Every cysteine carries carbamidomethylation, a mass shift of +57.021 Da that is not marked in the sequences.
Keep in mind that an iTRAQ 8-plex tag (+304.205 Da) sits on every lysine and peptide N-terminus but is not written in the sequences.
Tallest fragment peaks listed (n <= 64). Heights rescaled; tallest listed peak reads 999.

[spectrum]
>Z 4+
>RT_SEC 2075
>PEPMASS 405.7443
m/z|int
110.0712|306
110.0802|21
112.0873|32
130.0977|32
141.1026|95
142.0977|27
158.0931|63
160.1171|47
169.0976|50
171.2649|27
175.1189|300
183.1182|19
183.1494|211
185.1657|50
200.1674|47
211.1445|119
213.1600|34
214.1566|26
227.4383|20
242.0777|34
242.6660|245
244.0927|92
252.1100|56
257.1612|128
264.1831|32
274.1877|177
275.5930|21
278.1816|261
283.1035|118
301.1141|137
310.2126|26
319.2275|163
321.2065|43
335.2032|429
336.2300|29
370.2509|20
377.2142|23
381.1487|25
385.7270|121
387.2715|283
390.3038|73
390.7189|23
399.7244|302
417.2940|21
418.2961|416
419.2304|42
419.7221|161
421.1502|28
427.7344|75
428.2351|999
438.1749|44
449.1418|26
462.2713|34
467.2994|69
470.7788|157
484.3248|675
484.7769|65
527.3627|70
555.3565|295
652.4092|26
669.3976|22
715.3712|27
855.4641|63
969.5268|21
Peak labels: -
Candidates: unknown

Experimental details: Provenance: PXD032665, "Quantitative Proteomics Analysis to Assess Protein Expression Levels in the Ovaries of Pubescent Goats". organism=Capra hircus. Conditions of this sample: strain: Anhui white goat; material: ovary; itraq mix: prepubertal and pubertal ovaries. Protease: trypsin. The spectra were recorded on Q Exactive HF.